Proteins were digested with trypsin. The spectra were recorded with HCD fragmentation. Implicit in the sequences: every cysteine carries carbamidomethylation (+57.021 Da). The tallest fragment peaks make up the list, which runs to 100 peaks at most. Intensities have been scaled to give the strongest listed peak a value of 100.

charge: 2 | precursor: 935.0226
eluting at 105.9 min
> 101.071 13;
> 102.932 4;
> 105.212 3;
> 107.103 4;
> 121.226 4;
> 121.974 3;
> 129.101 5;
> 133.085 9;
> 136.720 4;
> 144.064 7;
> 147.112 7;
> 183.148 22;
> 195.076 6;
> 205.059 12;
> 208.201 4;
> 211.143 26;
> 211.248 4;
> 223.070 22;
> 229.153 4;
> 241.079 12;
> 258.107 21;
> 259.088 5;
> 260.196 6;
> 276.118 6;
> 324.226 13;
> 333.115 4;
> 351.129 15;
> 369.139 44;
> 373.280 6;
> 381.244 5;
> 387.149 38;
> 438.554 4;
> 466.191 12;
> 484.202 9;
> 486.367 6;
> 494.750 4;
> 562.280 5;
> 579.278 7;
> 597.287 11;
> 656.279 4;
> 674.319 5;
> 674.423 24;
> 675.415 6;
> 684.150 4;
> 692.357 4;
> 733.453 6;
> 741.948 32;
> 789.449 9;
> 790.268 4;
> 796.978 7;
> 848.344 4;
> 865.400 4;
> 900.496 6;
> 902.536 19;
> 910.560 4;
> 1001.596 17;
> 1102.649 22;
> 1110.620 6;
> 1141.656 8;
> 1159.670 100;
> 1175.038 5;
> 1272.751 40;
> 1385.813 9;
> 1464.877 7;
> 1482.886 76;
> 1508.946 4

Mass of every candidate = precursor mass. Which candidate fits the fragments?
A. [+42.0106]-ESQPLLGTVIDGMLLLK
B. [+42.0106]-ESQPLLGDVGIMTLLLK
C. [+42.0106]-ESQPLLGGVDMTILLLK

Candidate A. Matching the b and y ions to the spectrum gives 17 for A, 13 for B and 13 for C.

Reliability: secure
Fragment ions: 101.071 Q immonium, 129.101 y1-H2O, 144.064 a1, 147.112 y1, 183.148 internal-PL-CO, 211.143 internal-PL, 241.079 b2-H2O, 259.088 b2, 260.196 y2, 324.226 internal-PLL, 369.139 b3-H2O, 373.280 y3, 387.149 b3, 466.191 b4-H2O, 484.202 b4, 486.367 y4, 579.278 b5-H2O, 597.287 b5, 674.423 y6, 692.357 b6-H2O, 741.948 y14^2, 789.449 y7, 796.978 y15-H2O^2, 902.536 y8, 1001.596 y9, 1102.649 y10, 1141.656 y11-H2O, 1159.670 y11, 1272.751 y12, 1464.877 y14-H2O, 1482.886 y14